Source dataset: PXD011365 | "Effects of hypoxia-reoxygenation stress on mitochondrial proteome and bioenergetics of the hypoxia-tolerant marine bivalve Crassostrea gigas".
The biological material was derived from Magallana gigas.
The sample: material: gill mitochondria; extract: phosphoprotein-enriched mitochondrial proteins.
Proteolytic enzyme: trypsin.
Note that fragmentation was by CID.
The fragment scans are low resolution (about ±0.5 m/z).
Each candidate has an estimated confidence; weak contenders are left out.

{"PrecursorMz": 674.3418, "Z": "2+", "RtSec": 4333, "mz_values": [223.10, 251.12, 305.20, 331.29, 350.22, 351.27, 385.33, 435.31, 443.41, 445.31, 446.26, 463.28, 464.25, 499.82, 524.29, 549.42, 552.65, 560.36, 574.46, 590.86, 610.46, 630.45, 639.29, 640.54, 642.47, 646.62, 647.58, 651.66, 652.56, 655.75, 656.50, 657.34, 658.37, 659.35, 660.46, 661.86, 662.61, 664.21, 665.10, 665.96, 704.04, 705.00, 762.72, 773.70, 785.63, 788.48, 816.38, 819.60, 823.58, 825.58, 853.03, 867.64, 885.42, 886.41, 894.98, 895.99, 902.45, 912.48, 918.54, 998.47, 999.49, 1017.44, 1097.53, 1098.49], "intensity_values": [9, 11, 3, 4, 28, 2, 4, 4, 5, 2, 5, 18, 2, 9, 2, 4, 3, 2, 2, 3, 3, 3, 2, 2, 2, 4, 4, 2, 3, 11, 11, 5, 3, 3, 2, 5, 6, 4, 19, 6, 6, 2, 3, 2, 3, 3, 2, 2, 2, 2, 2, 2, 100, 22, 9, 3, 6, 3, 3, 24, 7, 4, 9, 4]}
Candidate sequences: {"SYVLPENVDPSK": "firm"}
Mods: none | Elemental formula: C60H94N14O21 | Calculated mass: 1346.6718 Da | Share of listed intensity explained: 65% | Cleavages seen: 7 of 11 | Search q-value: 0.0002
Fragment assignments: 885.42 (y8); 350.22 (b3); 998.47 (y9); 886.41 (y8 13C); 665.10 (p-18^2); 463.28 (b4); 251.12 (b2); 1097.53 (y10); 223.10 (a2); 499.82 (y9^2); 902.45 (b8); 446.26 (y4); 435.31 (a4); 1017.44 (b9); 331.29 (y3); 1098.49 (y10 13C); 659.35 (y6); 788.48 (y7); 445.31 (b4-18); 560.36 (b5); 351.27 (b3 13C); 464.25 (b4 13C)